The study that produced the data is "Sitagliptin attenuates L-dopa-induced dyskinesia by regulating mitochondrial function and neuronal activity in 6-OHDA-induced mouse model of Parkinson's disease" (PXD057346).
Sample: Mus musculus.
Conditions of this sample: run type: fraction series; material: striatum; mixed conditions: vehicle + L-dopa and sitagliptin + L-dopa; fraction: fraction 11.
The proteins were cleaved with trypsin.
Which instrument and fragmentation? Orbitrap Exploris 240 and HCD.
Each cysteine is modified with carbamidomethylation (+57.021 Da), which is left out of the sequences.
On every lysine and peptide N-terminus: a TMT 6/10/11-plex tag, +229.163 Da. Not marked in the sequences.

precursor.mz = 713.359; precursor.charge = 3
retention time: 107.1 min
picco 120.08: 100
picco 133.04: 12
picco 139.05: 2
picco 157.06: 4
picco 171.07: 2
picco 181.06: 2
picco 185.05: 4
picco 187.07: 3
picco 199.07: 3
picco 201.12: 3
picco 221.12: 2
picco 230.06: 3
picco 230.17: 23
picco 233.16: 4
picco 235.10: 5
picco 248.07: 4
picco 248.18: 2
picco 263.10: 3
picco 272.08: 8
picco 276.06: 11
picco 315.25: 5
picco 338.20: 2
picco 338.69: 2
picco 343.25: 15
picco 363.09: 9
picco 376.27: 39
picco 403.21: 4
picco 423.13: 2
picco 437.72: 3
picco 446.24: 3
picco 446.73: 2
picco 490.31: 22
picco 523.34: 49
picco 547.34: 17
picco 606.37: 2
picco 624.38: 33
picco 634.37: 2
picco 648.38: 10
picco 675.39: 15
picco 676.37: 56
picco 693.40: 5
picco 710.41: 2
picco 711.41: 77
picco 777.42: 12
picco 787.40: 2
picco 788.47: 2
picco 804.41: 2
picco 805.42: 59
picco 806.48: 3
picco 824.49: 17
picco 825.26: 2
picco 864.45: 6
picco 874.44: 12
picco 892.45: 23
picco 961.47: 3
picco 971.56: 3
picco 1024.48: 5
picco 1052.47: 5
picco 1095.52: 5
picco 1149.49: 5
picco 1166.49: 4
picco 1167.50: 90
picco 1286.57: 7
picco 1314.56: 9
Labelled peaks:
  376.27 y1 +K
  523.34 y2 +F
  624.38 y3 +T
  711.41 y4 +S
  824.49 y5 +L
  971.56 y6 +F
  343.25 b1 +L
  490.31 b2 +F
  547.34 b3 +G
  676.37 b4 +E
  805.42 b5 +E
  892.45 b6 +S
  1052.47 b7 +C
  1167.50 b8 +D
  1314.56 b9 +F
  606.37 y3-H2O
  693.40 y4-H2O
  806.48 y5-H2O
  787.40 b5-H2O
  874.44 b6-H2O
  1149.49 b8-H2O
  315.25 a1
  648.38 a4
  777.42 a5
  864.45 a6
  1024.48 a7
  1286.57 a9
  187.07 internal-GE
  201.12 internal-LS
  230.06 internal-SC-H2O
  235.10 internal-DF-CO
  248.07 internal-SC
  263.10 internal-DF
  276.06 internal-CD
  363.09 internal-SCD
  423.13 internal-CDF
  120.08 imm(F)
  133.04 imm(C(cam))
  230.17 intact tag
Assignment: LFGEESCDFLSTFK
Estimated confidence: very high
Modified residues: only the fixed ones
Chemical formula: C92[13C]8H150N18[15N]2O29S
Calculated mass: 2137.0807 Da
Explained intensity: 90%
Backbone bonds with an ion: 13 of 13
Protein match: Serpin B8 (Serpinb8, O08800)
Position in protein: 92-105
Order not shown by the fragments: none